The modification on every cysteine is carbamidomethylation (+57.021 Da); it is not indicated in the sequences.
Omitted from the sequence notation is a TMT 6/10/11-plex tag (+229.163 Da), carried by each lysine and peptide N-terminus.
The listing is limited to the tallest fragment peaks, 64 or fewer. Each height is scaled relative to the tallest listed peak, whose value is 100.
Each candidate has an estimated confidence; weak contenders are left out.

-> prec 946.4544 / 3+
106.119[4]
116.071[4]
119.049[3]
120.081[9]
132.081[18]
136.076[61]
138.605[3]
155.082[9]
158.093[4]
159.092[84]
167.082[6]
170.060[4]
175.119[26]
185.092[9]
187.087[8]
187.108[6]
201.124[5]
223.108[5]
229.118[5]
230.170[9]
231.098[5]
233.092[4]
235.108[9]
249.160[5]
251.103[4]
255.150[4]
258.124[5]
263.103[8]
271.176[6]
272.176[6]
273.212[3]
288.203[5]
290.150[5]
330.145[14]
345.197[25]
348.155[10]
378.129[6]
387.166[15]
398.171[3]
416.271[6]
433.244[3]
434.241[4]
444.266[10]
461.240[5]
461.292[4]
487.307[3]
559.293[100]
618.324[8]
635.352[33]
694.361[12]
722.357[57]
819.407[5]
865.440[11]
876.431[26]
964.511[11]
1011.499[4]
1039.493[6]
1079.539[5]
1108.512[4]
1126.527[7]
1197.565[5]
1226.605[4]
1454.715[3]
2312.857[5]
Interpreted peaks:
175.119,y1 +R
288.203,y2 +L
635.352,y5 +PSY
865.440,y7 +TE
964.511,y8 +V
1079.539,y9 +D
1226.605,y10 +F
1454.715,y12 +LD
345.197,b1 +D
444.266,b2 +V
559.293,b3 +D
722.357,b4 +Y
819.407,b5 +P
876.431,b6 +G
1039.493,b7 +Y
1126.527,b8 +S
1197.565,b9 +A
158.093,y1-17
271.176,y2-17
434.241,y3-17
618.324,y5-17
1108.512,b8-18
416.271,a2
694.361,a4
1011.499,a7
155.082,internal-PG
167.082,internal-PS-18
185.092,internal-PS
201.124,internal-VT
223.108,internal-YS-28
229.118,internal-LD
231.098,internal-TE
233.092,internal-YS-18
235.108,internal-DF-28
251.103,internal-YS
258.124,internal-AW
263.103,internal-DF
330.145,internal-PSY-18
348.155,internal-PSY
378.129,internal-DFD
461.240,internal-PSYL
120.081,imm(F)
136.076,imm(Y)
159.092,imm(W)
230.170,intact tag
Suggested sequence: DVDYPGYSAWLDFDVTEPSYLR [99%]
PTMs: only the fixed ones; Elemental formula: C129[13C]4H186N27[15N]O41; Calculated mass: 2836.3435 Da; Share of listed intensity explained: 86%; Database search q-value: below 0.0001; Measured neutral mass: 2836.341 Da

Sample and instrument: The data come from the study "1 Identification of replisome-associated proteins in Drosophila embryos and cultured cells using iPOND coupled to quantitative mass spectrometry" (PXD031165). Source organism: Drosophila melanogaster. Sample details: material: whole embryos; time: 3-5 h after egg laying (post-MZT); extract: iPOND streptavidin pull-down of EdU-labelled nascent chromatin; multiplexed conditions: EdU pulse and thymidine chase replicates. Enzymatic digestion was performed using trypsin. Peptide fragmentation: HCD.